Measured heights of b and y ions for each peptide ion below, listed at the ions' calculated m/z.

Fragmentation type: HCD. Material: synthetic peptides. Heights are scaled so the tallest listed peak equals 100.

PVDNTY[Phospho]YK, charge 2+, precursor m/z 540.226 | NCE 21
147.113 4 [y1]
197.128 35 [b2]
310.176 5 [y2]
312.155 10 [b3]
426.198 4 [b4]
491.700 3 [y7(2+)]
527.246 2 [b5]
553.206 6 [y3]
654.253 6 [y4]
768.296 15 [y5]
770.276 3 [b6]
883.323 100 [y6]
933.339 7 [b7]
982.392 24 [y7]

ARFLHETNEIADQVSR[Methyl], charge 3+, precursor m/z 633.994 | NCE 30
189.135 5 [y1]
228.146 1 [b2]
276.167 5 [y2]
313.182 17 [b5(2+)]
375.235 6 [y3]
377.703 24 [b6(2+)]
401.725 3 [y7(2+)]
428.227 20 [b7(2+)]
485.249 27 [b8(2+)]
488.298 13 [b4]
503.294 21 [y4]
549.770 100 [b9(2+)]
606.312 16 [b10(2+)]
618.321 34 [y5]
625.357 21 [b5]
641.831 5 [b11(2+)]
689.358 88 [y6]
699.344 10 [b12(2+)]
706.842 3 [y12(2+)]
754.399 11 [b6]
763.373 3 [b13(2+)]
802.442 33 [y7]
855.447 5 [b7]
931.484 10 [y8]
969.490 3 [b8]
1045.527 13 [y9]
1098.533 12 [b9]
1146.575 9 [y10]
1211.617 1 [b10]
1275.618 1 [y11]

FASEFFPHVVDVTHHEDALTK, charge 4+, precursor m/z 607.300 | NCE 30
147.113 13 [y1]
219.113 49 [b2]
248.160 13 [y2]
306.145 2 [b3]
407.209 12 [y7(2+)]
432.282 9 [y4]
435.187 4 [b4]
475.738 9 [y8(2+)]
526.262 2 [y9(2+)]
534.274 13 [y14(3+)]
547.309 3 [y5]
566.625 51 [y15(3+)]
575.796 17 [y10(2+)]
615.648 10 [y16(3+)]
633.310 3 [y11(2+)]
664.671 17 [y17(3+)]
676.351 9 [y6]
682.844 17 [y12(2+)]
707.685 8 [y18(3+)]
732.378 19 [y13(2+)]
736.695 64 [y19(3+)]
760.375 25 [y20(3+)]
760.695 26 [b20(3+)]
800.908 20 [y14(2+)]
813.410 15 [y7]
849.434 100 [y15(2+)]
922.968 14 [y16(2+)]
996.502 13 [y17(2+)]
1150.585 2 [y10]
1364.680 3 [y12]
1463.749 3 [y13]

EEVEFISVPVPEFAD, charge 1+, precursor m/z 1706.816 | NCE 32
205.082 2 [y2]
259.092 13 [b2]
352.150 11 [y3]
358.161 14 [b3]
487.203 16 [b4]
578.246 100 [y5]
634.272 11 [b5]
677.314 4 [y6]
747.356 3 [b6]
774.367 19 [y7]
834.388 4 [b7]

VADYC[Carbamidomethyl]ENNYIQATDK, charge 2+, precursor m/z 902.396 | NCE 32
147.113 17 [y1]
171.113 36 [b2]
262.140 29 [y2]
286.140 100 [b3]
363.187 46 [y3]
434.225 65 [y4]
449.203 8 [b4]
562.283 69 [y5]
609.234 5 [b5]
675.367 56 [y6]
678.298 7 [y11(2+)]
738.276 4 [b6]
759.830 2 [y12(2+)]
838.430 31 [y7]
852.319 3 [b7]
952.473 25 [y8]
966.362 4 [b8]
1066.516 43 [y9]
1129.426 7 [b9]
1195.559 45 [y10]
1242.510 2 [b10]
1355.590 48 [y11]
1518.653 9 [y12]
1633.680 8 [y13]
1704.717 1 [y14]

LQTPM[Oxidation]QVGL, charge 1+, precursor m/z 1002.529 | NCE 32
189.123 5 [y2]
242.150 12 [b2]
288.192 1 [y3]
343.198 10 [b3]
416.250 15 [y4]
440.250 1 [b4]
563.286 7 [y5]
587.286 6 [b5]
660.339 100 [y6]
715.344 9 [b6]
761.386 23 [y7]
814.413 14 [b7]
871.434 3 [b8]

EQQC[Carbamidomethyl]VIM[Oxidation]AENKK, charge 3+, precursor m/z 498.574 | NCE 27
147.113 3 [y1]
258.108 6 [b2]
275.208 2 [y2]
295.169 6 [y5(2+)]
368.687 25 [y6(2+)]
389.251 5 [y3]
425.229 57 [y7(2+)]
474.763 44 [y8(2+)]
518.293 5 [y4]
546.198 3 [b4]
554.778 100 [y9(2+)]
589.330 21 [y5]
618.807 86 [y10(2+)]
645.266 7 [b5]
682.837 2 [y11(2+)]
736.366 28 [y6]
758.350 2 [b6]
849.450 10 [y7]
948.518 3 [y8]

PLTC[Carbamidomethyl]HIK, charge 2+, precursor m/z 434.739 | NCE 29
147.113 36 [y1]
211.144 29 [b2]
260.197 12 [y2]
305.144 11 [b5(2+)]
312.192 3 [b3]
386.213 7 [y6(2+)]
397.256 23 [y3]
472.222 3 [b4]
557.286 15 [y4]
609.281 29 [b5]
658.334 100 [y5]
722.365 7 [b6]
771.418 59 [y6]

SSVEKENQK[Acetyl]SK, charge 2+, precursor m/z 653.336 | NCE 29
147.113 26 [y1]
175.071 22 [b2]
234.145 40 [y2]
274.140 20 [b3]
403.182 19 [b4]
404.250 12 [y3]
452.248 34 [y7(2+)]
516.770 49 [y8(2+)]
532.309 6 [y4]
566.304 100 [y9(2+)]
609.820 43 [y10(2+)]
646.352 23 [y5]
660.320 6 [b6]
775.394 43 [y6]
902.421 5 [b8]
903.489 91 [y7]
1032.532 91 [y8]
1072.527 13 [b9]
1131.600 21 [y9]
1159.559 14 [b10]

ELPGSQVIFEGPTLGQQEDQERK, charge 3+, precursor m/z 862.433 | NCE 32
147.113 6 [y1]
243.134 18 [b2]
280.661 3 [y4(2+)]
303.214 25 [y2]
338.175 2 [y5(2+)]
466.725 4 [y7(2+)]
484.240 1 [b5]
530.755 3 [y8(2+)]
559.265 23 [y9(2+)]
560.315 49 [y4]
615.807 18 [y10(2+)]
666.331 6 [y11(2+)]
675.342 25 [y5]
711.367 7 [b7]
714.857 34 [y12(2+)]
743.368 76 [y13(2+)]
804.385 30 [y6]
807.890 26 [y14(2+)]
824.451 1 [b8]
881.424 61 [y15(2+)]
932.443 39 [y7]
937.966 58 [y16(2+)]
987.500 23 [y17(2+)]
1051.529 4 [y18(2+)]
1060.502 16 [y8]
1095.045 8 [y19(2+)]
1117.523 100 [y9]
1123.556 14 [y20(2+)]
1157.584 3 [b11]
1172.082 28 [y21(2+)]
1230.607 20 [y10]
1331.655 7 [y11]
1428.708 20 [y12]
1485.729 31 [y13]
1614.772 11 [y14]
1761.840 14 [y15]
1874.924 4 [y16]

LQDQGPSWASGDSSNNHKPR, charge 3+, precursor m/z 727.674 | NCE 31
175.119 7 [y1]
242.150 59 [b2]
272.172 61 [y2]
326.188 4 [y5(2+)]
357.177 22 [b3]
400.267 22 [y3]
426.725 4 [y7(2+)]
470.241 15 [y8(2+)]
485.235 4 [b4]
537.326 6 [y4]
542.257 4 [b5]
556.266 13 [y10(2+)]
599.782 20 [y11(2+)]
635.300 41 [y12(2+)]
651.369 6 [y5]
728.340 91 [y13(2+)]
765.411 7 [y6]
771.856 13 [y14(2+)]
820.382 78 [y15(2+)]
848.893 100 [y16(2+)]
852.443 6 [y7]
912.922 19 [y17(2+)]
939.476 28 [y8]
970.436 98 [y18(2+)]
1054.502 6 [y9]
1111.524 24 [y10]
1198.556 52 [y11]
1269.593 37 [y12]
1455.672 4 [y13]
1542.704 6 [y14]

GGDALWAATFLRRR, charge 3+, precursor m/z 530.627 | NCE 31
115.050 4 [b2]
175.119 10 [y1]
230.077 23 [b3]
301.114 20 [b4]
414.198 6 [b5]
424.764 1 [y6(2+)]
460.283 9 [y7(2+)]
495.801 40 [y8(2+)]
588.841 100 [y9(2+)]
600.278 2 [b6]
645.383 34 [y10(2+)]
680.902 11 [y11(2+)]
738.415 4 [y12(2+)]

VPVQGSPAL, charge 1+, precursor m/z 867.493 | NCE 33
197.128 65 [b2]
203.139 5 [y2]
296.197 26 [b3]
300.192 100 [y3]
387.224 19 [y4]
424.255 48 [b4]
444.245 2 [y5]
481.277 28 [b5]
568.309 52 [b6]
572.304 14 [y6]
665.362 3 [b7]
671.372 2 [y7]
736.399 10 [b8]
768.425 20 [y8]